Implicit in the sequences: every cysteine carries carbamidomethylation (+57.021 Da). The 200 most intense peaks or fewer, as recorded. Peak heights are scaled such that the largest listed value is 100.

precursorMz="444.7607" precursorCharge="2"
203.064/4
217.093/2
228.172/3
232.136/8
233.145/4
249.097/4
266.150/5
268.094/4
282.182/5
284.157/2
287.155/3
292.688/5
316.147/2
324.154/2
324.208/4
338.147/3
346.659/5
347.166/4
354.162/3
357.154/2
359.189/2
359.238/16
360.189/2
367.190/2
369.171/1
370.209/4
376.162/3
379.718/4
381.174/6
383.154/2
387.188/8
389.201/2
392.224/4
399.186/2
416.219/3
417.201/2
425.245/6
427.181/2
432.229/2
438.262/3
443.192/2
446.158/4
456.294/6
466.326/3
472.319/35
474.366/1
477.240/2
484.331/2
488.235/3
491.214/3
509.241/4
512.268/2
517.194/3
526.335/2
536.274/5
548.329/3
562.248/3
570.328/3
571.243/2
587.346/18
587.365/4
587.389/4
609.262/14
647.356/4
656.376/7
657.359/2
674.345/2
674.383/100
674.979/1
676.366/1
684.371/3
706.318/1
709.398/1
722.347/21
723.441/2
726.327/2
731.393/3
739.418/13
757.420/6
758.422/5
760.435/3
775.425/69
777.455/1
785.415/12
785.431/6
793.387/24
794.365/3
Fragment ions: y6 at 674.383, y7 at 775.425, y4 at 472.319, y5 at 587.346, y3 at 359.238, y6-H2O at 656.376, y7-H2O at 757.420, y7-H2O+i at 758.422, internal SD at 203.064, y5-NH3 at 570.328, b4-H2O at 399.186, b4 at 417.201, y6-NH3 at 657.359, b5-H2O at 512.268, internal SDL at 316.147, a4 at 389.201, b3-H2O at 284.157
Match: LTSDLALR
Estimated confidence: confident, 99%
Modified residues: none; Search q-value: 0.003; Protein: Catalase-peroxidase (katG, O31066); Organism: Caulobacter vibrioides; Precursor neutral mass: 887.507 Da; Specificity: one end was not made by the enzyme; Stretches of unproven order: A6-R8

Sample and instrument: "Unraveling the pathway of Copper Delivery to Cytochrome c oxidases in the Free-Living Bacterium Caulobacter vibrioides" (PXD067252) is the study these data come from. The sample was obtained from Caulobacter vibrioides NA1000. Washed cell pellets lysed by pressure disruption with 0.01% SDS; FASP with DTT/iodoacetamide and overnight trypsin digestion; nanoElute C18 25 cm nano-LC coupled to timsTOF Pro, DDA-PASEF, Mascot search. Sample conditions: strain: NA1000; material: whole cells. Proteins were digested with trypsin. Tandem mass spectra were obtained on timsTOF Pro.